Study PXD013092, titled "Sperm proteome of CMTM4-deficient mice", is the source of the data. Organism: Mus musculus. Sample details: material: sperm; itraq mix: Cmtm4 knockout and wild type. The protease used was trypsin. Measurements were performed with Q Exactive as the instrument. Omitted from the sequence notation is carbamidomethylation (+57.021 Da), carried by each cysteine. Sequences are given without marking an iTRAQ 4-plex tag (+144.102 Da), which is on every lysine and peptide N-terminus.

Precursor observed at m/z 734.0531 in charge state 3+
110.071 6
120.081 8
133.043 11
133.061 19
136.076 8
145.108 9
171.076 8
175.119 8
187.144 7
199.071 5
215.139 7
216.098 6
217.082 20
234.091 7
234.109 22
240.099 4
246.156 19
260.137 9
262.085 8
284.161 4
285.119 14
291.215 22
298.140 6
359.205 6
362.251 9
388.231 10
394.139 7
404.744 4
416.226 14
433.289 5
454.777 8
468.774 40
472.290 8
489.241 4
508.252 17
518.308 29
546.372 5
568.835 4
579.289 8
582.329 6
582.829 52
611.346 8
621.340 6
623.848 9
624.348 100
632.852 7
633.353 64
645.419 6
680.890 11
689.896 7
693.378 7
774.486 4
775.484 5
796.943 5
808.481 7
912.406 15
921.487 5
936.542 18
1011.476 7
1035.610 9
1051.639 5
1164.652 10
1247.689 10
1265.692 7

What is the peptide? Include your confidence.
{"VKEYQVETIVDTLCTN": "secure, 99%"}

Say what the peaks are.
y1 +N at 133.061; y2 +T at 234.109; y3 +C at 394.139; b3 +VKE at 645.419; b4 +Y at 808.481; b4^2 at 404.744; b5 +Q at 936.542; b5^2 at 468.774; b6 +V at 1035.610; b6^2 at 518.308; b7 +E at 1164.652; b7^2 at 582.829; b8 +T at 1265.692; b8^2 at 633.353; b9^2 +I at 689.896; b11^2 +VD at 796.943; y2-18 at 216.098; y2-17 at 217.082; b8-18 at 1247.689; b8-18^2 at 624.348; b9-18^2 at 680.890; int(TI-28) at 187.144; int(TI) at 215.139; int(CT-28) at 234.091; int(CT) at 262.085; imm C(cam) at 133.043; imm Y at 136.076; whole tag at 145.108

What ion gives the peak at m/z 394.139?
At m/z 394.139: y3, corresponding to the last 3 residues (CTN), charge 1+.

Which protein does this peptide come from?
Cullin-associated NEDD8-dissociated protein 1 (Cand1, Q6ZQ38), residues 79 to 94.

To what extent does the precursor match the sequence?
A theoretical m/z of 734.0518 puts the error at +1.7 ppm.

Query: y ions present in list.
y1, y2 and y3.